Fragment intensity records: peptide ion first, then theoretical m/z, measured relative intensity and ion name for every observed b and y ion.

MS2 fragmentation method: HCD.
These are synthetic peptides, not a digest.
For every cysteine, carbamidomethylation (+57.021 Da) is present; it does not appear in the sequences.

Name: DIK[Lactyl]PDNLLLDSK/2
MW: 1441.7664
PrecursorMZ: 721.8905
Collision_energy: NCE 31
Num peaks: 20
147.1128 69 y1
229.1183 38 b2
234.1448 24 y2
349.1718 15 y3
378.1821 1 b6 2+
429.2344 41 b3
459.2505 2 y8 2+
462.2558 19 y4
507.7769 7 y9 2+
575.3399 11 y5
607.8350 27 y10 2+
664.3770 2 y11 2+
688.4240 6 y6
802.4669 4 y7
868.4411 5 b7
917.4938 6 y8
981.5251 10 b8
1014.5466 100 y9
1209.6361 2 b10
1214.6627 13 y10

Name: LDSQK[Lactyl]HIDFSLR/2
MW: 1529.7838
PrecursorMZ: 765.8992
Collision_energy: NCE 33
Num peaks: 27
175.1190 20 y1
229.1183 17 b2
288.2030 4 y2
316.1503 5 b3
375.2350 11 y3
391.1956 1 b6 2+
444.2089 5 b4
444.2403 11 y7 2+
522.3035 47 y4
544.2984 17 y8 2+
608.3276 3 y9 2+
637.3304 48 y5
644.3250 8 b5
651.8437 38 y10 2+
709.3572 18 y11 2+
750.4145 50 y6
781.3839 20 b6
887.4734 100 y7
894.4680 8 b7
1009.4949 9 b8
1087.5895 40 y8
1156.5634 2 b9
1215.6481 5 y9
1243.5953 2 b10
1302.6801 8 y10
1356.6794 1 b11
1417.7070 3 y11

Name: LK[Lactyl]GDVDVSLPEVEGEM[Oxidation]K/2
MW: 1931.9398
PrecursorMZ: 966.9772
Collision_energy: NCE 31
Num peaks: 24
147.1128 18 y1
294.1482 14 y2
314.2074 70 b2
371.2289 30 b3
423.1908 4 y3
480.2122 14 y4
486.2558 46 b4
585.3243 9 b5
609.2549 11 y5
613.3192 6 b11 2+
700.3512 19 b6
708.3232 18 y6
799.4196 7 b7
820.4067 1 b15 2+
837.3658 5 y7
886.4517 4 b8
910.4351 2 y16 2+
934.4186 100 y8
1047.5027 6 y9
1134.5347 44 y10
1233.6031 8 y11
1348.6301 15 y12
1562.7255 2 y14
1619.7469 11 y15

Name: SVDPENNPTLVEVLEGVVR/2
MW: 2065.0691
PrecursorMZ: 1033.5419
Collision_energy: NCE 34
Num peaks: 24
175.1190 16 y1
187.1077 5 b2
274.1874 5 y2
302.1347 6 b3
373.2558 1 y3
399.1874 2 b4
430.2773 22 y4
528.2300 3 b5
559.3198 10 y5
642.2729 3 b6
655.8876 1 y12 2+
672.4039 13 y6
756.3159 4 b7
771.4723 15 y7
882.9781 2 y16 2+
900.5149 31 y8
999.5833 39 y9
1112.6674 19 y10
1213.7151 15 y11
1310.7678 100 y12
1424.8108 18 y13
1538.8536 10 y14
1667.8962 2 y15
1764.9491 3 y16

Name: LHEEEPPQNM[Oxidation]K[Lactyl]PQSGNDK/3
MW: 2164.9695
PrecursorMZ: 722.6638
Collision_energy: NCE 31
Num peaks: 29
147.1128 21 y1
251.1503 46 b2
262.1397 18 y2
368.1690 11 b6 2+
373.1774 37 y7 2+
380.1928 9 b3
416.6954 4 b7 2+
433.2041 12 y4
473.2354 5 y8 2+
509.2354 5 b4
520.2361 33 y5
537.7462 8 b9 2+
546.7531 5 y9 2+
603.7746 7 y10 2+
611.2639 8 b10 2+
638.2780 51 b5
648.2947 12 y6
716.3303 6 y12 2+
735.3308 2 b6
745.3475 100 y7
764.8566 2 y13 2+
832.3835 1 b7
945.4636 16 y8
960.4421 13 b8
1074.4851 2 b9
1092.4990 7 y9
1206.5419 5 y10
1221.5205 8 b10
1528.7061 1 y13

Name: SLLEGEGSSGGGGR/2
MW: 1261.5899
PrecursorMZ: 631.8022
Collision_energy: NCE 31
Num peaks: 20
175.1190 35 y1
201.1234 88 b2
232.1404 3 y2
289.1619 5 y3
314.2074 33 b3
346.1833 5 y4
403.2048 18 y5
410.6808 3 y10 2+
443.2500 12 b4
490.2368 9 y6
531.7441 3 y12 2+
577.2689 21 y7
634.2903 46 y8
763.3329 17 y9
773.3676 4 b8
820.3544 100 y10
860.3996 1 b9
949.3970 58 y11
1062.4811 34 y12
1175.5651 1 y13

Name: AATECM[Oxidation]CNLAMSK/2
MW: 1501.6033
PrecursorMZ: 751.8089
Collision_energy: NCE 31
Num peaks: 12
143.0815 44 b2
147.1128 97 y1
234.1448 100 y2
244.1292 46 b3
332.1783 10 y6 2+
365.1853 66 y3
373.1718 12 b4
436.2224 62 y4
549.3065 16 y5
663.3494 22 y6
1138.4326 3 b10
1356.5051 2 b12

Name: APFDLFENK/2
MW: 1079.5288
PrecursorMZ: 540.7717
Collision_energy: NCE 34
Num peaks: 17
147.1128 21 y1
169.0972 38 b2
261.1557 50 y2
316.1656 4 b3
390.1983 21 y3
431.1925 11 b4
456.7267 1 y7 2+
505.2531 59 y8 2+
537.2667 34 y4
544.2766 4 b5
650.3508 37 y5
691.3450 2 b6
765.3777 76 y6
820.3876 2 b7
912.4462 100 y7
934.4305 1 b8
1009.4989 11 y8

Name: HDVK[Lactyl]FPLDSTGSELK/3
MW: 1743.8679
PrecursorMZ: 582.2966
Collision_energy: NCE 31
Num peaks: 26
147.1128 25 y1
253.0931 24 b2
260.1969 16 y2
276.6425 29 b4 2+
317.6740 3 y6 2+
350.1767 14 b5 2+
352.1616 16 b3
361.1900 2 y7 2+
389.2395 4 y3
398.7030 21 b6 2+
476.2715 8 y4
523.7719 14 y10 2+
533.2930 32 y5
552.2776 68 b4
597.3060 3 y11 2+
634.3406 16 y6
635.3091 6 b11 2+
699.3461 100 b5
721.3727 35 y7
796.3988 1 b6
836.3996 65 y8
909.4828 2 b7
949.4836 18 y9
1024.5098 2 b8
1046.5364 17 y10
1193.6049 1 y11

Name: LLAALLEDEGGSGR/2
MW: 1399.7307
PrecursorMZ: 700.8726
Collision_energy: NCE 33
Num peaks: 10
175.1190 100 y1
227.1754 16 b2
232.1404 10 y2
298.2125 9 b3
369.2496 13 b4
433.2154 7 y5
806.3275 17 y8
919.4116 12 y9
1032.4956 8 y10
1174.5698 11 y12

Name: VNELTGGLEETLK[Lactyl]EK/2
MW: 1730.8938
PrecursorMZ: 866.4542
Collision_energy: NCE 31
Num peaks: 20
147.1128 100 y1
214.1186 45 b2
276.1554 28 y2
343.1612 57 b3
456.2453 43 b4
476.2715 19 y3
557.2930 29 b5
589.3555 17 y4
614.3144 4 b6
671.3359 3 b7
728.8801 4 b13 2+
819.4458 4 y6
948.4884 14 y7
1042.5051 18 b10
1061.5725 2 y8
1118.5940 7 y9
1175.6154 8 y10
1256.6368 1 b12
1276.6631 17 y11
1389.7472 10 y12

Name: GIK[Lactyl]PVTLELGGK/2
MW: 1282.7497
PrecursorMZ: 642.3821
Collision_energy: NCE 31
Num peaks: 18
147.1128 7 y1
171.1128 15 b2
204.1343 1 y2
261.1557 7 y3
371.2289 33 b3
374.2398 10 y4
408.7449 1 y8 2+
457.2713 8 y9 2+
503.2824 5 y5
512.3079 4 b9 2+
557.3293 29 y10 2+
616.3665 5 y6
717.4141 10 y7
816.4825 6 y8
910.5244 1 b8
913.5353 100 y9
1080.6299 1 b10
1113.6514 11 y10

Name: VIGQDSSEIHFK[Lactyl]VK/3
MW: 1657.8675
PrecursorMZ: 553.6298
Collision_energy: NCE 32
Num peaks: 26
147.1128 34 y1
213.1598 50 b2
246.1812 20 y2
270.1812 6 b3
365.7159 6 y5 2+
422.2580 10 y6 2+
446.2973 16 y3
486.7793 1 y7 2+
530.2953 5 y8 2+
573.8113 23 y9 2+
593.3657 29 y4
607.2960 4 b11 2+
631.3248 28 y10 2+
695.3541 5 y11 2+
707.3541 5 b12 2+
723.8648 100 y12 2+
730.4246 40 y5
780.4069 9 y13 2+
816.3734 6 b8
843.5087 12 y6
929.4575 1 b9
972.5513 13 y7
1059.5834 13 y8
1146.6154 10 y9
1213.5848 1 b11
1261.6423 29 y10